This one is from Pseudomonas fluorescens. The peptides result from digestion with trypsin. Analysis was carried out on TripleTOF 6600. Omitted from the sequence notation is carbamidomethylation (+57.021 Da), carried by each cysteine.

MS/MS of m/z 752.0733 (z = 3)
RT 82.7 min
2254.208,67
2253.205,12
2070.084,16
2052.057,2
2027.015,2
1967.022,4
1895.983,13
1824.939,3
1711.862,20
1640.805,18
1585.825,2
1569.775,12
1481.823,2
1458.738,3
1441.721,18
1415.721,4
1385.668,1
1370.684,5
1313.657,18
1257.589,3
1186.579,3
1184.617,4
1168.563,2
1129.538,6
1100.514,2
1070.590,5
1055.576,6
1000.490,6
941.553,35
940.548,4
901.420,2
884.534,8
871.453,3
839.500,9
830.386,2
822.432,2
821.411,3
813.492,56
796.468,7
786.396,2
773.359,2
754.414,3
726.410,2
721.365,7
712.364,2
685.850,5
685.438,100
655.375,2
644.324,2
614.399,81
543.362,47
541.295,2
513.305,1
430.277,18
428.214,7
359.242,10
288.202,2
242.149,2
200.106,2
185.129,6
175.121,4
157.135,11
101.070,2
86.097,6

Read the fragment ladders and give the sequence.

Precursor neutral mass is 2253.198 Da (m/z 752.0733, charge state 3+).

y ladder, read from the C-terminal end, beginning with water plus a proton (19.018):
y1 175.121: +156.103 = R
y2 288.202: +113.081 = L/I
y3 359.242: +71.040 = A
y4 430.277: +71.035 = A
y5 543.362: +113.085 = L/I
y6 614.399: +71.037 = A
y7 685.438: +71.039 = A
y8 813.492: +128.054 = Q
y9 884.534: +71.042 = A
y10 941.553: +57.019 = G
y11 1070.590: +129.037 = E
y(n) 1415.721: +345.131 = an unassigned stretch
y(n) 1585.825: +170.104 = a gap that may be A + V, or G + L/I (this step gives no order)
y(n) 2070.084: +484.259 = an unassigned stretch
MH+ - last y ion: 184.12 = a gap that may be A + L/I (this step gives no order)

b-ion series, N-terminus onward, starting at 1.007 (a proton):
b2 185.129: +184.122 = a gap that may be A + L/I (this step gives no order)
b3 242.149: +57.020 = G
b(n) 428.214: +186.065 = a gap that may be W, or A + D, or E + G (this step gives no order)
b(n) 541.295: +113.081 = L/I
b(n) 726.410: +185.115 = a gap that may be G + K (this step gives no order)
b(n) 839.500: +113.090 = L/I
b(n) 940.548: +101.048 = T
b(n) 1055.576: +115.028 = D
b(n) 1184.617: +129.041 = E
b(n) 1313.657: +129.040 = E
b(n) 1370.684: +57.027 = G
b(n) 1441.721: +71.037 = A
b(n) 1569.775: +128.054 = Q
b(n) 1640.805: +71.030 = A
b(n) 1824.939: +184.134 = a gap that may be A + L/I (this step gives no order)
b(n) 1895.983: +71.044 = A
b(n) 1967.022: +71.039 = A
From the final b ion to the whole peptide (MH+ minus water): 269.17 = a gap that may be L/I + R (this step gives no order)

The complement of y 1585.825 lies 128.09 from b 541.295: K
The complement of y 1585.825 lies 57.02 from b 726.410: G

The steps fix <gap 184.122>G<gap 186.065>LKGLTDEEGAQAALAALR, where a mass stands for residues that they leave open. L = Leu or Ile.

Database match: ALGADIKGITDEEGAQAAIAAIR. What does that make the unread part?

AL weighs 184.121, for the gap of 184.122.
AD weighs 186.064, for the gap of 186.065.
Peptide mass: 2253.196 Da (calculated).

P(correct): 0.99
Peaks accounted for: y1 (175.121), y2 (288.202), y3 (359.242), y4 (430.277), y5 (543.362), y6 (614.399), y7 (685.438), y8 (813.492), y9 (884.534), y10 (941.553), y11 (1070.590), y14 (1415.721), y16 (1585.825), y21 (2070.084), b2 (185.129), b3 (242.149), b5 (428.214), b6 (541.295), b8 (726.410), b9 (839.500), b10 (940.548), b11 (1055.576), b12 (1184.617), b13 (1313.657), b14 (1370.684), b14^2+ (685.850), b15 (1441.721), b15^2+ (721.365), b16 (1569.775), b17 (1640.805), b18 (1711.862), b19 (1824.939), b20 (1895.983), b21 (1967.022), y8-NH3 (796.468), y21-H2O (2052.057), b15-H2O^2+ (712.364), a2 (157.135), a6 (513.305), precursor (2254.208), L/I immonium (86.097), Q immonium (101.070)